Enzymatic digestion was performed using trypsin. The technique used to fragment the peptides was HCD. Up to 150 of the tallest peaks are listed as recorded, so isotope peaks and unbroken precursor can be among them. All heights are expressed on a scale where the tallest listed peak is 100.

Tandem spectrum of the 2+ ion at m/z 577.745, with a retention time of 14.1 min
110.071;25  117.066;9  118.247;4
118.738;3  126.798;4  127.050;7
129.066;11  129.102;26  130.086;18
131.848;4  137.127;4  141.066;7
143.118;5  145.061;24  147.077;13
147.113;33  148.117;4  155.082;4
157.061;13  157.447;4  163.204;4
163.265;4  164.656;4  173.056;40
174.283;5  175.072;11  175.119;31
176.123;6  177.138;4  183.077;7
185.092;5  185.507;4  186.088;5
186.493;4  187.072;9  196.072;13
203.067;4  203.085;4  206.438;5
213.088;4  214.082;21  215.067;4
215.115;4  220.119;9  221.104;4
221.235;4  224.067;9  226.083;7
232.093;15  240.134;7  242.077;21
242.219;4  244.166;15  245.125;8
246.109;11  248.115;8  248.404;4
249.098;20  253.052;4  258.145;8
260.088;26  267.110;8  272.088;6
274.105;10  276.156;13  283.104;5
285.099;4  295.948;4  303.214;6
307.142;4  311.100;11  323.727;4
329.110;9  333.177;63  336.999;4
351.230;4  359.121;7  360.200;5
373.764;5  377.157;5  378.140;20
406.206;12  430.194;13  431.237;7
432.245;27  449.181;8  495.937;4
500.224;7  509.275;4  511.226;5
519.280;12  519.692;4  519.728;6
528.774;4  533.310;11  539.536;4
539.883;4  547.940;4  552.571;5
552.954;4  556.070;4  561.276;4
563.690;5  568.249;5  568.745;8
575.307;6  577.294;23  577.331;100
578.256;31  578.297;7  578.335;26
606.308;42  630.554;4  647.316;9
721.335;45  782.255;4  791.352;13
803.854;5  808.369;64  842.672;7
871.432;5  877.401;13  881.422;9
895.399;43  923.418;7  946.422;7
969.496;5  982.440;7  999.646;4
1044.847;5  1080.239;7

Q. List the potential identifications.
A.
1. N[Deamidated]GSSSDSSVGEK 0.99

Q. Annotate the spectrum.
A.
mz,ion
808.369,y8
333.177,y3
721.335,y7
895.399,y9
606.308,y6
173.056,b2
147.113,y1
432.245,y4
129.102,y1-H2O
260.088,b3
145.061,a2
242.077,b3-H2O
130.086,y1-NH3
232.093,a3
276.156,y2
157.061,int(SS-H2O)
147.077,int(SS-CO)
519.280,y5
175.072,int(SS)
329.110,b4-H2O
187.072,int(GE)
258.145,y2-H2O
568.745,parent-H2O²⁺
982.440,y10
511.226,y11-H2O²⁺
203.067,int(SD)
148.117,y1 13C

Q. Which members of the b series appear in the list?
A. b2 and b3.

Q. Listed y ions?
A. y1, y2, y3, y4, y5, y6, y7, y8, y9 and y10.